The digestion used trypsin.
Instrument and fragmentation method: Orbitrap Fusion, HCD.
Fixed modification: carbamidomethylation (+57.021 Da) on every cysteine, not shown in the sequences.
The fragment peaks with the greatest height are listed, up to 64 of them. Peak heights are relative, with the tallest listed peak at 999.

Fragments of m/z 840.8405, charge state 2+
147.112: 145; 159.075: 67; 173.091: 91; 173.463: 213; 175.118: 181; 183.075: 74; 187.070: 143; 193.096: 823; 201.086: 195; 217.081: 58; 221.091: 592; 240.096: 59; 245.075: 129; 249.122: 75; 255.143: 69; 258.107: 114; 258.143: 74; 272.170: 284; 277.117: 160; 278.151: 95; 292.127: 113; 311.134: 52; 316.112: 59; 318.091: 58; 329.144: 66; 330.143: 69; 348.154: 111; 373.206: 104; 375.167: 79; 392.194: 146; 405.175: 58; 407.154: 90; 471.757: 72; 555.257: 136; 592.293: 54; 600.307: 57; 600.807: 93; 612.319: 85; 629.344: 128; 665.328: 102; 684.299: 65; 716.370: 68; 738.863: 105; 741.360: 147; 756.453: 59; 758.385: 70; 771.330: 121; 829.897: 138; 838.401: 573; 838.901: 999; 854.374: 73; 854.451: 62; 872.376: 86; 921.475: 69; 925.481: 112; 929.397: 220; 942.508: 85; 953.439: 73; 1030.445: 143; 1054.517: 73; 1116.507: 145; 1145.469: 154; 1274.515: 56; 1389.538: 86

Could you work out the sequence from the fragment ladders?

For the precursor at m/z 840.8405 in charge state 2+, the neutral mass is 1679.666 Da.

The y series goes from the C-terminus, and its starting value is water plus a proton (19.018):
y1 147.112: +128.094 = K
y2 278.151: +131.039 = M
y3 392.194: +114.043 = N
y4 555.257: +163.063 = Y
y5 684.299: +129.042 = E
y6 771.330: +87.031 = S
y7 872.376: +101.046 = T
y8 929.397: +57.021 = G
y9 1030.445: +101.048 = T
y10 1145.469: +115.024 = D
y11 1274.515: +129.046 = E
y12 1389.538: +115.023 = D
What remains between the final y ion and the whole peptide (MH+)? 291.14 = a mass that would fit Q + Y

b ions in order from the N-terminus, measured from a proton (1.007):
b2 221.091: +220.084 = a mass that would fit G + Y
b3 292.127: +71.036 = A
b4 407.154: +115.027 = D

That gives [220.084]ADEDTGTSEYNMK; these steps do not settle the rest.

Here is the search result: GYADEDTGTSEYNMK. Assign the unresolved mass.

Gap 220.084 -> GY (220.085)
Peptide mass: 1679.662 Da (calculated).

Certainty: 0.99
Fragment annotation: 147.112 y1, 193.096 a2, 221.091 b2, 278.151 y2, 292.127 b3, 316.112 internal ADE, 375.167 y3-NH3, 392.194 y3, 407.154 b4, 555.257 y4, 684.299 y5, 771.330 y6, 854.374 y7-H2O, 872.376 y7, 929.397 y8, 1030.445 y9, 1145.469 y10, 1274.515 y11, 1389.538 y12